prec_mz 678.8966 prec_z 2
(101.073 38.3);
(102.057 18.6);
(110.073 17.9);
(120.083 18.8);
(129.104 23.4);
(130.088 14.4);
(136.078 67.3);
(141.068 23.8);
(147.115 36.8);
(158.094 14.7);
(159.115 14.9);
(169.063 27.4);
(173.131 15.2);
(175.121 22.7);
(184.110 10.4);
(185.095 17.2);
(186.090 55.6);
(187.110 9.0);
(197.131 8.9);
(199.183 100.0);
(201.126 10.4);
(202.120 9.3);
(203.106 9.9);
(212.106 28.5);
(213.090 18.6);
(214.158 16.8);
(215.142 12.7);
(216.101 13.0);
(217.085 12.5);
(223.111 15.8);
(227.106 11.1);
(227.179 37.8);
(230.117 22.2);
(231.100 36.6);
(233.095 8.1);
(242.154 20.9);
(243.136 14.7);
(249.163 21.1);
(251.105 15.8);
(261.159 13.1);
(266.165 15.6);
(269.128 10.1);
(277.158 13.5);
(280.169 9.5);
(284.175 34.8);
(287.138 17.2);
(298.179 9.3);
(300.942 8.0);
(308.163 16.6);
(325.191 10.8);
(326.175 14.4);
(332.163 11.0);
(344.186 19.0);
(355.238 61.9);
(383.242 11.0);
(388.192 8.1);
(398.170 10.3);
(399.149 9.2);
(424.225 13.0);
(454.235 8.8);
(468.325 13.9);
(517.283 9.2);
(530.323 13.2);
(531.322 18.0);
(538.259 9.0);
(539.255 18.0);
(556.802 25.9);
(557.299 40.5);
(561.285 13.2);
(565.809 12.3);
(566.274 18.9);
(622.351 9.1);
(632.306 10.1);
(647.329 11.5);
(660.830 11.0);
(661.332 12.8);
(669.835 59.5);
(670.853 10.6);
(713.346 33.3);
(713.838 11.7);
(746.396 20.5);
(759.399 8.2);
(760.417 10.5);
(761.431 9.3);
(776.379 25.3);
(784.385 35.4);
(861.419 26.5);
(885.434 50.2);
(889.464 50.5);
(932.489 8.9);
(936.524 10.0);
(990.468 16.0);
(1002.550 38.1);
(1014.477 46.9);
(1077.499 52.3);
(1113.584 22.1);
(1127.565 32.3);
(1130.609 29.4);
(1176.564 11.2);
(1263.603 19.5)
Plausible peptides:
  LIQILNTHYNK	99%
PTMs: none; Theoretical neutral mass: 1355.7561 Da; Mass error: +16.6 ppm; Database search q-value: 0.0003; Observed mass: 1355.779 Da; Stretches of unproven order: N6-T7
Peak assignments: 101.073 -> imm Q; 110.073 -> imm H; 129.104 -> y_1-H2O; 130.088 -> y_1-NH3; 136.078 -> imm Y; 147.115 -> y_1; 199.183 -> a_2; 227.179 -> b_2; 261.159 -> y_2; 355.238 -> b_3; 424.225 -> y_3; 468.325 -> b_4; 556.802 -> y_9-H2O^2; 557.299 -> y_9-NH3^2; 561.285 -> y_4; 565.809 -> y_9^2; 622.351 -> y_10^2; 776.379 -> y_6; 889.464 -> y_7; 1002.550 -> y_8; 1113.584 -> y_9-NH3; 1130.609 -> y_9
Probable second peptide in the scan: QTIETAFNNYR (2+, m/z 678.84): 175.121 -> y_1; 230.117 -> b_2; 566.274 -> y_4; 713.346 -> y_5; 784.385 -> y_6; 885.434 -> y_7; 1014.477 -> y_8; 1127.565 -> y_9

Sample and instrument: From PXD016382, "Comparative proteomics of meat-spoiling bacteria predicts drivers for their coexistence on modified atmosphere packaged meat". Sample conditions: material: bacterial cells; medium: meat simulation medium; time: exponential growth phase. The proteins had been digested by trypsin. Spectra were acquired by HCD fragmentation; the instrument was Q Exactive HF-X.